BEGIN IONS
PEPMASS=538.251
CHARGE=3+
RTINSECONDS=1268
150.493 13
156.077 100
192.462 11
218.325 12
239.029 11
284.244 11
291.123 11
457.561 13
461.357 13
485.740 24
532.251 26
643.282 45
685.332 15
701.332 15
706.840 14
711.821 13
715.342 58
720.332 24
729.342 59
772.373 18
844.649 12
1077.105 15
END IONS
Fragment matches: 156.077 (y(1) +H) | 701.332 (y(6)) | 772.373 (y(7) +A) | 485.740 (y(9)^2+ +PT) | 685.332 (y(13)^2+) | 643.282 (b(6)) | 729.342 (b(14)^2+) | 720.332 (b(14)-H2O^2+) | 532.251 (precursor-H2O^3+)
Shortlist:
#1 NEGRGEPTASRNTSH [0.90]
Molecular formula: C62H101N25O26 | Calculated mass: 1611.7350 Da | Share of listed intensity explained: 61% | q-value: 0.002 | Protein's organism: Trichoplusia ni | Peptide ends: one end was not made by the enzyme

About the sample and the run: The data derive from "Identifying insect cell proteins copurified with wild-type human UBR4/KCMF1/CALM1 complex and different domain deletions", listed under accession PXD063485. In terms of species, the sample is from Trichoplusia ni. Experimental condition: strain: High Five cells; material: purified recombinant human UBR4/KCMF1/CALM1 complex with copurified insect proteins; extract: HisTrap affinity and size-exclusion purification. enzyme=Asp-N. Spectra from Orbitrap Exploris 480, fragmentation method HCD.